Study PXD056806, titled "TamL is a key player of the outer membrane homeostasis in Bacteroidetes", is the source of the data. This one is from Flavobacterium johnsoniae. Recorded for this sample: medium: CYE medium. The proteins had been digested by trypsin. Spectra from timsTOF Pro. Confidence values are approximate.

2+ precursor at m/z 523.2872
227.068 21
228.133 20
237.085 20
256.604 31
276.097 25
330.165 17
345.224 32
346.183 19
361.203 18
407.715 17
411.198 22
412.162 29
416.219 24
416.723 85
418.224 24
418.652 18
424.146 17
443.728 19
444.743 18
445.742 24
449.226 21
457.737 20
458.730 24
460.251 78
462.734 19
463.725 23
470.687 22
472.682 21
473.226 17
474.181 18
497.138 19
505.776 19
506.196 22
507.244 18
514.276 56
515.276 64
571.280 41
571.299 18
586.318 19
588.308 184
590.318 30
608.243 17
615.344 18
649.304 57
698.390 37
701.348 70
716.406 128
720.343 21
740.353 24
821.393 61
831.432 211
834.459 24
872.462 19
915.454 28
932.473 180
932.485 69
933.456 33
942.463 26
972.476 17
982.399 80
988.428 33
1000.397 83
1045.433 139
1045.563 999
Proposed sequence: ITDKQDGIR
Estimated confidence: 99%
Modifications: none; Matched intensity: 56%; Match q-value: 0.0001; Source protein: Periplasmic chaperone PpiD (SAMN05444388_101527, A0A1M6QR55); Location: 445-453; Neutral mass: 1044.560 Da; Residues the ladder does not order: G7-R9
Labelled peaks: 1045.563 (p), 831.432 (y7), 588.308 (y5), 716.406 (y6), 460.251 (y4), 701.348 (b6), 932.485 (y8), 514.276 (p-H2O++), 571.280 (y5-NH3), 698.390 (y6-H2O), 345.224 (y3), 915.454 (y8-NH3), 416.219 (y7++), 740.353 (b7-H2O), 457.737 (y8-H2O++), 586.318 (b5), 330.165 (b3)